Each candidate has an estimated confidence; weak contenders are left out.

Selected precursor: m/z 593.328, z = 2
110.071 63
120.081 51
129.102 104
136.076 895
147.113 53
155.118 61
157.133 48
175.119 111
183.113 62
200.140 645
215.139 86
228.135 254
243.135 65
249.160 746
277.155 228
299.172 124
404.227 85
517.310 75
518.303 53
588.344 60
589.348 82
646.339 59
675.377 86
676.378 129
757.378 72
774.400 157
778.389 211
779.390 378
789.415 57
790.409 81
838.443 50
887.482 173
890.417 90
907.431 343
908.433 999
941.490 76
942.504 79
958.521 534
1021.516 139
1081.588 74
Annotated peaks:
m/z 147.113: y1 +K
m/z 646.339: y5
m/z 774.400: y6 +Q
m/z 887.482: y7 +I
m/z 958.521: y8 +A
m/z 228.135: b2 +NI
m/z 299.172: b3 +A
m/z 129.102: y1-H2O
m/z 757.378: y6-NH3
m/z 941.490: y8-NH3
m/z 200.140: a2
Top hit: NIAIQQELEK
How sure: almost certain, 99%
Intensity explained: 29%
Protein's organism: Mus musculus

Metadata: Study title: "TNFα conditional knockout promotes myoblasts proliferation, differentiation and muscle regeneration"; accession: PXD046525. Organism: Mus musculus. Sample details: material: primary myoblasts; genotype: floxed control (Tnf flox); time: 2 days differentiation; extract: cytoplasmic protein fraction. Digested with trypsin. The instrument in this experiment was Orbitrap Exploris 480; ions were fragmented by HCD.